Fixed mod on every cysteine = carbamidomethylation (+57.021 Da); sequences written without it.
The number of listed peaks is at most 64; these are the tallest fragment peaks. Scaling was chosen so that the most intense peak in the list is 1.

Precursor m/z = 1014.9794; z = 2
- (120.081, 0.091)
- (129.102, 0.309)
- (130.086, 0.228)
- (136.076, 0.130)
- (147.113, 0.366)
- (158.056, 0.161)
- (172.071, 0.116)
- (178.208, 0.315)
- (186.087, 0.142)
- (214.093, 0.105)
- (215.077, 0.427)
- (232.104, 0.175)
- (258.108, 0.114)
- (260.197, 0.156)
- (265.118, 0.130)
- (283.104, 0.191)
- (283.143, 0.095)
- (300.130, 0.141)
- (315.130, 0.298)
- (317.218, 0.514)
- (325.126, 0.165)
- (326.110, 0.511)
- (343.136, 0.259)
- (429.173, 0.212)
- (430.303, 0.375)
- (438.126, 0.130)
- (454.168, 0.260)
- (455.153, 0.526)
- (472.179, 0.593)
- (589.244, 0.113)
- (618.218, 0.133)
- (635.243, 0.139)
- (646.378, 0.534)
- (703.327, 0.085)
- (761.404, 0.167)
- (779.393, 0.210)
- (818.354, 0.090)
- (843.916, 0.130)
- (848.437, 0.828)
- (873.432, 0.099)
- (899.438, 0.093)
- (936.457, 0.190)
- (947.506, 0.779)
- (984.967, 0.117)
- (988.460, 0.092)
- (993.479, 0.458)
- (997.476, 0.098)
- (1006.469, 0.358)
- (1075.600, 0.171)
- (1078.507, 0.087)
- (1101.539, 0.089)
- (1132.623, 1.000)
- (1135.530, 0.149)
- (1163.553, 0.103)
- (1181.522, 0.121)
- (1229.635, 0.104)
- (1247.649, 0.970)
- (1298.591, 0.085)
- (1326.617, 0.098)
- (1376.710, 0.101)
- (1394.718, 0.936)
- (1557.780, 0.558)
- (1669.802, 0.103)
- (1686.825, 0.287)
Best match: [+42.0106]-N[+0.9840]GQEYFDGKVSDSELGIK 99%
Modified residues: acetylation on the N-terminus and deamidation on N1 | Elemental formula: C88H133N21O34 | Matched intensity: 61% | Bond coverage: 15 of 17 | Precursor neutral mass: 2027.944 Da
Marked peaks: 147.113 (y1+) | 260.197 (y2+) | 317.218 (y3+) | 430.303 (y4+) | 646.378 (y6+) | 761.404 (y7+) | 848.437 (y8+) | 947.506 (y9+) | 1075.600 (y10+) | 1132.623 (y11+) | 1247.649 (y12+) | 1394.718 (y13+) | 1557.780 (y14+) | 779.393 (y14++) | 1686.825 (y15+) | 843.916 (y15++) | 936.457 (y17++) | 1181.522 (b10+) | 129.102 (y1-H2O+) | 130.086 (y1-NH3+) | 1229.635 (y12-H2O+) | 1376.710 (y13-H2O+) | 1669.802 (y15-NH3+) | 899.438 (y16-NH3++) | 315.130 (a3+) | 1006.469 (parent-NH3++) | 186.087 (internal-GQ) | 258.108 (internal-QE) | 120.081 (imm. F) | 136.076 (imm. Y)

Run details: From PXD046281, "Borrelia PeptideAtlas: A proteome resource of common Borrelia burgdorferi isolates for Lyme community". The sample comes from Borreliella burgdorferi. Sample details: run type: fraction series; strain: B31-5A4; extract: total proteome, high pH reversed-phase fractionation; fraction: fraction 9.